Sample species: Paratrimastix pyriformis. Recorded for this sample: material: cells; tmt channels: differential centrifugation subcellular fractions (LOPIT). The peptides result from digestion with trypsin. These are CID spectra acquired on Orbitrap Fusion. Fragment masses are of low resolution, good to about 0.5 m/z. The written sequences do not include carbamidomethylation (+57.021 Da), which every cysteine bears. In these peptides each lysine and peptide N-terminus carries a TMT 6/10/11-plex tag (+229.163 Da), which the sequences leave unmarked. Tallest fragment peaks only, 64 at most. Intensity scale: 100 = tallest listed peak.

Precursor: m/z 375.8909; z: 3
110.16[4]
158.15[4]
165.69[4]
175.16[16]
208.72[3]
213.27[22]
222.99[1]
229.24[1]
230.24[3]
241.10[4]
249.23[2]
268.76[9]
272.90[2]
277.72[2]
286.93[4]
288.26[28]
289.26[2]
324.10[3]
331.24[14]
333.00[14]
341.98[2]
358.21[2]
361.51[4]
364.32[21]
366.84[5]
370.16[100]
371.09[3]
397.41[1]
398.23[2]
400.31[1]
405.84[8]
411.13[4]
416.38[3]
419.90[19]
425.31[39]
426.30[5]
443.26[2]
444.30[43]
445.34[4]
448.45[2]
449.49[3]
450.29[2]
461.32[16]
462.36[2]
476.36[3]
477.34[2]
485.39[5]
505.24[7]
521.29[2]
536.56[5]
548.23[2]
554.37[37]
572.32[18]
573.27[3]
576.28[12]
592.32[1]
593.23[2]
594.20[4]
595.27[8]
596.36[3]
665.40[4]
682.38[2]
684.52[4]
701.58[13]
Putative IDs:
#1 TLQEHIR, probability 0.99
Mods: only the fixed ones
Error: +0.3 ppm
Explained intensity: 67%
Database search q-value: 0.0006
Source protein: Zinc finger protein (PAPYR_7036, A0ABQ8UDX1)
Organism: Paratrimastix pyriformis
Observed mass: 1124.651 Da
Order not fixed by the main ion series: none
Peaks accounted for: {"110.16": "H immonium", "158.15": "y1-NH3", "175.16": "y1", "213.27": "y3^2", "268.76": "y4-H2O^2", "288.26": "y2", "331.24": "b1", "370.16": "p-H2O^3", "416.38": "a2", "419.90": "b5^2", "425.31": "y3", "444.30": "b2", "445.34": "b2 isotope", "476.36": "b6^2", "554.37": "y4", "572.32": "b3", "573.27": "b3 isotope", "665.40": "y5-NH3", "682.38": "y5", "701.58": "b4"}